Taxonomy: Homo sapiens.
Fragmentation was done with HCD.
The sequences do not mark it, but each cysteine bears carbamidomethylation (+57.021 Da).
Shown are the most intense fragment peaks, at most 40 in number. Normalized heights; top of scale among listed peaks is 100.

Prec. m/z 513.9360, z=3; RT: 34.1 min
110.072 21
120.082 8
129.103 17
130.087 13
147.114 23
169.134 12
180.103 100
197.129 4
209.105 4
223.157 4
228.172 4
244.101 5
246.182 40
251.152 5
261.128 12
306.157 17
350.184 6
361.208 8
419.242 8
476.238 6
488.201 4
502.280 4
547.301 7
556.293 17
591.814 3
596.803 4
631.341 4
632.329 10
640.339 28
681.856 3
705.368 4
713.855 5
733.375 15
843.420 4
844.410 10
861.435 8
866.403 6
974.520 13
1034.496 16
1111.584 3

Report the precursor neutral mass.
The m/z less the proton mass (1.00728), all multiplied by 3, is 1538.786 Da.

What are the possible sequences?
IM(+15.99)PAHLQTGVDDVK
Confidence: very strong

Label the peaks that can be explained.
110.072 imm. H, 129.103 y1-H2O, 130.087 y1-NH3, 147.114 y1, 197.129 b2-CH4SO, 209.105 internal-AH, 223.157 internal-HL-CO, 228.172 y2-H2O, 246.182 y2, 251.152 internal-HL, 261.128 b2, 306.157 internal-PAH, 361.208 y3, 419.242 internal-PAHL, 476.238 y4, 502.280 b5-CH4SO, 547.301 internal-PAHLQ, 556.293 y10^2, 591.814 y11^2, 632.329 y6, 640.339 y12^2, 681.856 y13-CH4SO^2, 713.855 y13^2, 733.375 y7, 843.420 y8-H2O, 844.410 y8-NH3, 861.435 y8, 974.520 y9, 1111.584 y10

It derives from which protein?
Phenylethanolamine N-methyltransferase (PNMT, P11086), residues 257 to 270.

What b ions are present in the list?
b2.